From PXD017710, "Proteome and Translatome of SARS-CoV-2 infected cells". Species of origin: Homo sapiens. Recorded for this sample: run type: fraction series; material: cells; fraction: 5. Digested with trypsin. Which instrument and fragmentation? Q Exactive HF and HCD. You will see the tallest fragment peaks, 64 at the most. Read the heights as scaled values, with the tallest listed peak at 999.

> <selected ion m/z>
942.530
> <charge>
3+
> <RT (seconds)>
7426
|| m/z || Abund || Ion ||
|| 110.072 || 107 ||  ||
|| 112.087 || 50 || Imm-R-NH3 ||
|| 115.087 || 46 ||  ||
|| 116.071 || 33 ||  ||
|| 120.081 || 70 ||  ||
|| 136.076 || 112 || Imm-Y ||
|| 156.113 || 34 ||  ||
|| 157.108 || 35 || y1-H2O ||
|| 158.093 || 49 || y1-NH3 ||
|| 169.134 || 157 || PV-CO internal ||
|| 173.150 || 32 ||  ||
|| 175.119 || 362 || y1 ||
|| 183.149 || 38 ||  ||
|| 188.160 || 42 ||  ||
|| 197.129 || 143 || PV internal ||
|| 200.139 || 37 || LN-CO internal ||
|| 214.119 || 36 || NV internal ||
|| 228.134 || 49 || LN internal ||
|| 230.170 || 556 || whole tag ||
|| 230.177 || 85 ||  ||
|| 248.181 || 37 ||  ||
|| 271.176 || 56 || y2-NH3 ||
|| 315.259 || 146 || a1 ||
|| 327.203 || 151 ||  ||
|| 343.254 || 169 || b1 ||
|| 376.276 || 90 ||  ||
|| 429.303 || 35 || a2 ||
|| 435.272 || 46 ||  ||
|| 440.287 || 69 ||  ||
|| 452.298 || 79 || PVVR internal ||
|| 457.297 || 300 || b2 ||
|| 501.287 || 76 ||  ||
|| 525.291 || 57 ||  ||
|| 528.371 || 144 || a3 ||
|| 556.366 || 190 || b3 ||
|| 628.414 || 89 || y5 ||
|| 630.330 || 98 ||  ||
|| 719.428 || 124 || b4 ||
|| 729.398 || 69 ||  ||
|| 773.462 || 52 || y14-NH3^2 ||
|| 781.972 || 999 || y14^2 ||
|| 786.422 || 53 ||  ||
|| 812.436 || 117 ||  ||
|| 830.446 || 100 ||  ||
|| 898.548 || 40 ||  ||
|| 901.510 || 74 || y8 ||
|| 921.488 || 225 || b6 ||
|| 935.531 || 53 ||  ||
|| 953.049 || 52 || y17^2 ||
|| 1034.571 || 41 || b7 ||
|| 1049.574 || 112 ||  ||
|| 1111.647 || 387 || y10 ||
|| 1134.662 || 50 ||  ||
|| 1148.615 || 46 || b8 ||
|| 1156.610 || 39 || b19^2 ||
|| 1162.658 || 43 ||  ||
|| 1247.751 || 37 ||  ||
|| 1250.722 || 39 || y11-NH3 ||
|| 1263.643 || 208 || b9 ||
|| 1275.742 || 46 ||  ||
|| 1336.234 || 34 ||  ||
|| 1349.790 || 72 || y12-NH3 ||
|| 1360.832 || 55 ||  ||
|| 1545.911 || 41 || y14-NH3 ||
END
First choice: (tmt)-INVYSDLNDPVVRPLGSENLLLR (prob. 99%)
Modifications: a TMT 6/10/11-plex tag on the N-terminus
Molecular formula: C123[13C]4H210N33[15N]O38
Matched intensity: 73%
Bonds covered: 13 of 22
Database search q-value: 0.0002
From protein: Phospholipid-transporting ATPase IH (ATP11A, P98196)
Location: 230-252
Taxon: Homo sapiens